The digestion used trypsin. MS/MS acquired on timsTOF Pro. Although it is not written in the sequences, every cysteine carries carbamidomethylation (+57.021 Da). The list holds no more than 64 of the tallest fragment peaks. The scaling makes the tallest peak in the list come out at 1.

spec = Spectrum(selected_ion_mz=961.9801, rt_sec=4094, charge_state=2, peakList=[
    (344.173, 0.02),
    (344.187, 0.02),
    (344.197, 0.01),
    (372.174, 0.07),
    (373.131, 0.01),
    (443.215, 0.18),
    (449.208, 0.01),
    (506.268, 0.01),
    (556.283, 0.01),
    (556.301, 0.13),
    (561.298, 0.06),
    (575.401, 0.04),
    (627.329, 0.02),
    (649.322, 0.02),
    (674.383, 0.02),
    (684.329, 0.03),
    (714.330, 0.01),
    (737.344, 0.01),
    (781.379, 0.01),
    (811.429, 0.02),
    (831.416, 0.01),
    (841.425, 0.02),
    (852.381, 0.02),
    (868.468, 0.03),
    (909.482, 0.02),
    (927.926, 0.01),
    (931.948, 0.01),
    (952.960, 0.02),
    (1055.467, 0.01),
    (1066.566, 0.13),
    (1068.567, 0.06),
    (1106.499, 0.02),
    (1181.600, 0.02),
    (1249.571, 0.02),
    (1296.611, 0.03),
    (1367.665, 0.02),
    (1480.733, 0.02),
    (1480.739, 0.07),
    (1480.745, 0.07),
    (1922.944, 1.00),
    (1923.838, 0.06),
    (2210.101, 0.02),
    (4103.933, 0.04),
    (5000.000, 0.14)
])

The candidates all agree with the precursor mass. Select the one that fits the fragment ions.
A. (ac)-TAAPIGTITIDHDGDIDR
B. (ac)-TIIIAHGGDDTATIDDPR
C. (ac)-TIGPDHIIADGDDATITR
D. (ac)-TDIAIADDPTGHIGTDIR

D, (ac)-TDIAIADDPTGHIGTDIR. Matching b and y ions: 3 for A, 0 for B, 0 for C and 15 for D.

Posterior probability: 99%
Interpreted peaks: 561.298 y5, 674.383 y6 +I, 811.429 y7 +H, 868.468 y8 +G, 1066.566 y10 +PT, 1181.600 y11 +D, 1296.611 y12 +D, 1367.665 y13 +A, 684.329 y13^2+, 1480.739 y14 +I, 372.174 b3 +(ac)-TDI, 443.215 b4 +A, 556.301 b5 +I, 627.329 b6 +A, 1249.571 b12, 344.187 a3, 952.960 p-H2O^2+, 1922.944 p